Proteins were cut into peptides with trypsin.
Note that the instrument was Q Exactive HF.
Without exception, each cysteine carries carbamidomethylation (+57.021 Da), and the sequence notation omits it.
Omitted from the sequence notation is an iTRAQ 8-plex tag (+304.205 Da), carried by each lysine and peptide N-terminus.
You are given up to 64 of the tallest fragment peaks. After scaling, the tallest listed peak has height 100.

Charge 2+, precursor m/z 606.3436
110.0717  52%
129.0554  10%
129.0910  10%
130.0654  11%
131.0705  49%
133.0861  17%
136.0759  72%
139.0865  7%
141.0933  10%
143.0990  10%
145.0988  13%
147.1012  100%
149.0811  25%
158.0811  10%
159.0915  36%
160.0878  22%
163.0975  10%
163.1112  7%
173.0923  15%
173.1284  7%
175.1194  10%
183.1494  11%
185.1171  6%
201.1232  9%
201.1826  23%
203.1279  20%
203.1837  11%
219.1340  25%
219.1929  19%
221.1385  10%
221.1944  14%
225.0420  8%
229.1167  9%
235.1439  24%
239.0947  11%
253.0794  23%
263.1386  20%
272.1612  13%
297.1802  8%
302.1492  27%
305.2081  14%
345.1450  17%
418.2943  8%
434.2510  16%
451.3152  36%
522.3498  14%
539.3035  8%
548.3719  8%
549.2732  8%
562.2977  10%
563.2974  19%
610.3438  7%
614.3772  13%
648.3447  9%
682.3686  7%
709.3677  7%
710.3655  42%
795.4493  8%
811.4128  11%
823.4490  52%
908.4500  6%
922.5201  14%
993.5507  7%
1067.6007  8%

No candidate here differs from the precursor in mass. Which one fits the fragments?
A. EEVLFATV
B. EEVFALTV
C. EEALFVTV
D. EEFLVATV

Answer D: EEFLVATV. Matched b and y fragment ions: 5 for A, 4 for B, 4 for C and 7 for D.

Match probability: 98%
Peaks accounted for: 201.12 is y2-H2O | 219.13 is y2 | 272.16 is y3-H2O | 434.25 is b1 | 563.30 is b2 | 682.37 is a3 | 710.37 is b3 | 795.45 is a4 | 823.45 is b4 | 922.52 is b5 | 993.55 is b6